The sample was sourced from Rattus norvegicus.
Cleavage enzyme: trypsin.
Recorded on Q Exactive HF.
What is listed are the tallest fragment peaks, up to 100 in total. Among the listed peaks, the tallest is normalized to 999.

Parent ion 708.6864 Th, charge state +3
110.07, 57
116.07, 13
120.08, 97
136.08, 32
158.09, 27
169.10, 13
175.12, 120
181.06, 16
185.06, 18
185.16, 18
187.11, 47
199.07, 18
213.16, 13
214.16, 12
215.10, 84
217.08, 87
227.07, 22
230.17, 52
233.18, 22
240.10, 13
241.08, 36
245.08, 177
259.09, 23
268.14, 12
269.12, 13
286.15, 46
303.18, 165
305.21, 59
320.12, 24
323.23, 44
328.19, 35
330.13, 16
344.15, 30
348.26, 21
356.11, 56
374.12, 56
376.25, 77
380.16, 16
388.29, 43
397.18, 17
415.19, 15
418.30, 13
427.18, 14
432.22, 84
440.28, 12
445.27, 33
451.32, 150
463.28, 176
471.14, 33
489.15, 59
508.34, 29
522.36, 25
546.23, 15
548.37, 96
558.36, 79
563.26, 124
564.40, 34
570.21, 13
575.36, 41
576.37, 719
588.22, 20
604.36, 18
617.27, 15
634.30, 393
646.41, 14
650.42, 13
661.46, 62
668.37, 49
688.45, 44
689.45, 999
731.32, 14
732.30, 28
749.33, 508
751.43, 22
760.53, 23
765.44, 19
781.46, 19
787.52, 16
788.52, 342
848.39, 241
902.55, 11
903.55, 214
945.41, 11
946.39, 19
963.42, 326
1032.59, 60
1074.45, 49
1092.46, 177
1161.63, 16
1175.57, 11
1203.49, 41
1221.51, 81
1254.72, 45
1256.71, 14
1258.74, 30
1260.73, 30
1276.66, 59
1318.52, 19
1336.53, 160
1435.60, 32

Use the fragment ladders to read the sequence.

The neutral mass of the precursor (m/z 708.6864, 3+) is 2123.037 Da.

Starting from water plus a proton (19.018), the y series reads from the C-terminus:
y1 175.12: +156.10 = R
y2 303.18: +128.06 = Q
y3 432.22: +129.04 = E
y4 563.26: +131.04 = M
y5 634.30: +71.04 = A
y6 749.33: +115.03 = D
y7 848.39: +99.06 = V
y8 963.42: +115.03 = D
y9 1092.46: +129.04 = E
y10 1221.51: +129.05 = E
y11 1336.53: +115.02 = D
y12 1435.60: +99.07 = V
From the last y ion to the intact peptide (MH+): 688.44 = a stretch that the mass alone does not identify

Reading the b ions from the N-terminus, with a proton (1.007) as the start:
b1 376.25: +375.24 = A with the terminal +304.21
b2 463.28: +87.03 = S
b3 576.37: +113.09 = L/I
b4 689.45: +113.08 = L/I
b5 788.52: +99.07 = V
b6 903.55: +115.03 = D
b7 1032.59: +129.04 = E
b8 1161.63: +129.04 = E
b9 1276.66: +115.03 = D

Peptide: (tmtpro)-ASLLVDEEDVDAMEQR | calculated mass: 2123.038 Da. The mass differences alone cannot distinguish L from I.

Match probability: 0.99
Ion assignments: b4 (689.45), b3 (576.37), y6 (749.33), y5 (634.30), b5 (788.52), y8 (963.42), y7 (848.39), b6 (903.55), internal DE (245.08), y9 (1092.46), b2 (463.28), y2 (303.18), y11 (1336.53), y4 (563.26), y1 (175.12), a3 (548.37), internal DE-CO (217.08), y3 (432.22), internal VD (215.10), y10 (1221.51), b3-H2O (558.36), b1 (376.25), a4 (661.46), b7 (1032.59), cleaved tag (305.21), b9 (1276.66), internal DEED (489.15), internal DEE-H2O (356.11), internal DEE (374.12), y9-H2O (1074.45), internal VD-CO (187.11), y2-NH3 (286.15), y10-H2O (1203.49), internal EE-H2O (241.08), internal LVD (328.19), b2-H2O (445.27), y12 (1435.60), internal VDE (344.15), y6-NH3 (732.30), y1-NH3 (158.09), internal EE (259.09), a5 (760.53), internal DE-H2O (227.07), a1 (348.26), y8-NH3 (946.39), y11-H2O (1318.52), internal LV-CO (185.16), b8 (1161.63), internal DVD (330.13), y5-NH3 (617.27), y3-NH3 (415.19), y4-NH3 (546.23), y6-H2O (731.32), internal LV (213.16), y8-H2O (945.41)